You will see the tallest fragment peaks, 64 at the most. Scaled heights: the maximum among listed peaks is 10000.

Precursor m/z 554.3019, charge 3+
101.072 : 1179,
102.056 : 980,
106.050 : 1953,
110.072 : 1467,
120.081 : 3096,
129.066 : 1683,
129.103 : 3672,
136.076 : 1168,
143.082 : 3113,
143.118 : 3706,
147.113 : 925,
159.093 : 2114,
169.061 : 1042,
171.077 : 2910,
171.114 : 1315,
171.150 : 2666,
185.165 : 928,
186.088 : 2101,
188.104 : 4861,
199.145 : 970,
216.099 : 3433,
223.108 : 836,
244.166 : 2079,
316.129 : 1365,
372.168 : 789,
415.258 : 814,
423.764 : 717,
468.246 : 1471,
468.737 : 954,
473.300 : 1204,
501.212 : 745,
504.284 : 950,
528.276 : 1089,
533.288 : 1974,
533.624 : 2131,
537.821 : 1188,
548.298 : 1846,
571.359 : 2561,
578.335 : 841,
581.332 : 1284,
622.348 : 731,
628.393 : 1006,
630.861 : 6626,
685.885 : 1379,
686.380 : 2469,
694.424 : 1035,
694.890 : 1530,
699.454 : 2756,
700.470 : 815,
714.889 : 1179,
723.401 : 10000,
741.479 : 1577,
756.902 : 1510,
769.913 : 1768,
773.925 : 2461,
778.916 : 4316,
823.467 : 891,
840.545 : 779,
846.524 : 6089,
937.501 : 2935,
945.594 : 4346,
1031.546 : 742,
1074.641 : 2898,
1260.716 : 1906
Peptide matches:
1. NTGQWEVFKRPVIS (almost certain, 99%)
Modified residues: none | Formula: C76H117N21O21 | Error: +6.4 ppm | Intensity explained: 59% | Backbone bonds with an ion: 11 of 13 | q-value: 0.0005 | From protein: Adenylylsulfate reductase subunit A (SAMN02745219_03058, A0A1M6L506) | Measured neutral mass: 1659.884 Da | Termini: one end was not made by the enzyme | Residues the ladder does not order: P11-I13
Peak identities:
y1 106.050
y4 415.258
y5 571.359
y6 699.454
y7 846.524
y7 2+ 423.764
y8 945.594
y8 2+ 473.300
y9 1074.641
y9 2+ 537.821
y10 1260.716
y10 2+ 630.861
y11 2+ 694.890
y12 2+ 723.401
y13 2+ 773.925
b2 216.099
y10-NH3 2+ 622.348
y11-H2O 2+ 685.885
y11-NH3 2+ 686.380
y12-NH3 2+ 714.889
b13-NH3 2+ 769.913
a2 188.104
precursor-H2O 3+ 548.298
internal GQ 186.088
internal WE 316.129
internal GQW 372.168
internal GQWE 501.212
internal EVFK 504.284
imm(Q) 101.072
imm(E) 102.056
imm(F) 120.081
imm(W) 159.093

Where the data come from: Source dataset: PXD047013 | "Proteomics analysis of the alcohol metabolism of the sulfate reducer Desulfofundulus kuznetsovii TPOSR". Sample organism: Desulfofundulus sp. TPOSR. Cell pellets sonicated in Tris-HCl, reduced (DTT), denatured (urea), alkylated (acrylamide), protein aggregation capture on magnetic beads, trypsin digestion, C8 cleanup; nanoLC C18 50 min gradient, Orbitrap Exploris 480 MS/MS, label-free quantification. Protease used: trypsin. The instrument in this experiment was Orbitrap Exploris 480; ions were fragmented by HCD.